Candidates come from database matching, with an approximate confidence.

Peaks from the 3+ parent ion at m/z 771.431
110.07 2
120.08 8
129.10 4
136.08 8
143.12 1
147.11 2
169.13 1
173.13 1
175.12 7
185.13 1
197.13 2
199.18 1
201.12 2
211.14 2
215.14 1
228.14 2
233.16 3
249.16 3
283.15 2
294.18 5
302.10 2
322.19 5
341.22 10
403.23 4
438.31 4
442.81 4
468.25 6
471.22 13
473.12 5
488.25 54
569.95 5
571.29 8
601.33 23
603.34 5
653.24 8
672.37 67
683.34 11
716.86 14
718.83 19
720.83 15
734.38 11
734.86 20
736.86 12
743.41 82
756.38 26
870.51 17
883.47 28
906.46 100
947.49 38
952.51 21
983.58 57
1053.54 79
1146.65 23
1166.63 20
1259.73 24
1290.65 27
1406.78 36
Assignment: KPVLTAM(+15.99)LLYLFYAAIPTDR [99%]
Modifications: oxidation on M7
Formula: C110H174N24O28S
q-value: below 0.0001
Source protein: DnaJ domain-containing protein (BN1205_108850, B9QP20)
Neutral mass: 2311.271 Da
Residues the ladder does not order: K1-L4, T5-L8, P17-D19
Labelled peaks: 120.08 (imm. F), 136.08 (imm. Y), 169.13 (PV-CO internal), 175.12 (y1), 185.13 (AI internal), 197.13 (PV internal), 211.14 (b4-NH3++), 215.14 (LT internal), 438.31 (b4), 471.22 (y4-NH3), 488.25 (y4), 601.33 (y5), 672.37 (y6), 743.41 (y7), 870.51 (b8), 906.46 (y8), 983.58 (b9), 1053.54 (y9), 1146.65 (b10), 1166.63 (y10), 1259.73 (b11), 1406.78 (b12)

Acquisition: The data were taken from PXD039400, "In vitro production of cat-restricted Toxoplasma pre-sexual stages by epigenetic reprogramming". The study's record names Homo sapiens and Toxoplasma gondii RH. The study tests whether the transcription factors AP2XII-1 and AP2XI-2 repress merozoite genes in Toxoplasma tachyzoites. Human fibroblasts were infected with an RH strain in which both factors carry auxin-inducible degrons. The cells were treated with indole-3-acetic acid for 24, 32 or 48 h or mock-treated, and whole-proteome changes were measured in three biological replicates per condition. The sample: strain: RH AP2XII-1 mAID / AP2XI-2 mAID; material: infected human foreskin fibroblast cells; genotype: AP2XII-1 and AP2XI-2 conditional double knockdown (auxin-inducible degron); treatment: indole-3-acetic acid (AP2 depletion); time: 48 h; medium: DMEM with 10% fetal bovine serum. Proteins were cut into peptides with trypsin. The spectra were recorded on Q Exactive HF.